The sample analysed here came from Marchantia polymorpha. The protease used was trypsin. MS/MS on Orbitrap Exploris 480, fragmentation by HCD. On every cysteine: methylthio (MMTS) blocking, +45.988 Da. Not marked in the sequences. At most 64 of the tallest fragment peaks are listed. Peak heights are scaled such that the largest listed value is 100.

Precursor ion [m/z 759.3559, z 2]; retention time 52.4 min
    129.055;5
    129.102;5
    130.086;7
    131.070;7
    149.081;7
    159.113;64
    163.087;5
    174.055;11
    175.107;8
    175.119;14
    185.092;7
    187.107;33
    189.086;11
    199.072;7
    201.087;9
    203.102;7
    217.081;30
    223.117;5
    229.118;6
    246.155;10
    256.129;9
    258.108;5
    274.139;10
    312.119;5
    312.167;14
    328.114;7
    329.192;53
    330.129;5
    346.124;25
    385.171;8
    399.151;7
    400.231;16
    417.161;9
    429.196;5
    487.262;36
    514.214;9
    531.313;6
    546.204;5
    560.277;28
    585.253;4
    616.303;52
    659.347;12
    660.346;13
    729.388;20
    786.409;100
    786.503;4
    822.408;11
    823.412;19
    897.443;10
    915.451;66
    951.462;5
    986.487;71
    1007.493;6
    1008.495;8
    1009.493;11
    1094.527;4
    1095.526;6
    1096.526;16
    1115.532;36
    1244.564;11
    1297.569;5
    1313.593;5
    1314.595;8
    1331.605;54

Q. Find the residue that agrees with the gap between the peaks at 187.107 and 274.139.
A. The match is serine (S): gap 87.032, residue mass 87.032.

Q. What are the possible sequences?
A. SVSEEAEGIESAPGR
Estimated confidence: secure, 99%

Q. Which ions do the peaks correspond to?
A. a2 159.113, y1 175.119, b2 187.107, internal-SE-CO 189.086, internal-SE-H2O 199.072, internal-EA 201.087, internal-SE 217.081, b3-H2O 256.129, internal-AEG 258.108, b3 274.139, internal-EEA-H2O 312.119, y3-NH3 312.167, internal-SEE-H2O 328.114, y3 329.192, internal-EEA 330.129, internal-SEE 346.124, b4-H2O 385.171, y4 400.231, internal-SEEA 417.161, internal-EGIE 429.196, y5 487.262, b5-H2O 514.214, b6-H2O 585.253, y6 616.303, y7 729.388, y8 786.409, y9-H2O 897.443, y9 915.451, y10 986.487, y11 1115.532, y12 1244.564, y13-H2O 1313.593, y13 1331.605

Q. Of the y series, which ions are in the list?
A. y1, y3, y4, y5, y6, y7, y8, y9, y10, y11, y12 and y13.

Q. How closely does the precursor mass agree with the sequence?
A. From the calculated m/z, 759.3575, an error of -2.2 ppm follows.

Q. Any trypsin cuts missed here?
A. No.

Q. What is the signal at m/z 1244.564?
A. The signal at m/z 1244.564 corresponds to y12, namely the last 12 residues (EEAEGIESAPGR), charge 1+.